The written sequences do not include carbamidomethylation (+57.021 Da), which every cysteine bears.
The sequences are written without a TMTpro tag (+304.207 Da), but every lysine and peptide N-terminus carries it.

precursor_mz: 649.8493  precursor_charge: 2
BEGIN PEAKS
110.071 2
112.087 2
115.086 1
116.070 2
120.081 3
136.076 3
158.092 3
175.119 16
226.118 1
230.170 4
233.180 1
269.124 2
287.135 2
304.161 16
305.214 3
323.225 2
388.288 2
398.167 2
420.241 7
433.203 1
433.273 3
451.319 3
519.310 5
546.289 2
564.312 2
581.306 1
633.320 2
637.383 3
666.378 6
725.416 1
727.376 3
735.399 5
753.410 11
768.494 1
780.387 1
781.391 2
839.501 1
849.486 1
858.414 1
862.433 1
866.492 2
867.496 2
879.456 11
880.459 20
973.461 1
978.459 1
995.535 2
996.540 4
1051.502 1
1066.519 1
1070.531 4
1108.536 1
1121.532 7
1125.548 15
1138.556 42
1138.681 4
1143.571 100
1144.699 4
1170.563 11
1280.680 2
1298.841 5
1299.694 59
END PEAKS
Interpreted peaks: imm(R-17) (112.09), imm(F) (120.08), y1-17 (158.09), y1 (175.12), y2-17 (287.14), y2 (304.16), tag ion (305.21), b1 (420.24), y3 (433.20), b2 (519.31), y4 (546.29), y5 (633.32), b3 (666.38), a4 (725.42), b4-18 (735.40), b4 (753.41), y6 (780.39), y7-17 (862.43), b5 (866.49), y7 (879.46), b6 (995.54)
Peptide matches:
  DVFSLEER - 0.99
Modified residues: only the fixed ones
Molecular formula: C51[13C]7H92N12[15N]2O19
Intensity explained: 23%
Protein match: Sodium/potassium/calcium exchanger 2 (Slc24a2, O54701)
Precursor neutral mass: 1297.684 Da

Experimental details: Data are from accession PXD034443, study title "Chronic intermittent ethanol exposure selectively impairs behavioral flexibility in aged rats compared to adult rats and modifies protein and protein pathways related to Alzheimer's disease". Organism: Rattus norvegicus. Experimental condition: material: hippocampus; time: young adult (8 weeks old at start); tmt mix: ethanol gavage and water gavage rats; fraction: 18. Protease used: trypsin. The mass spectrometer was Q Exactive HF.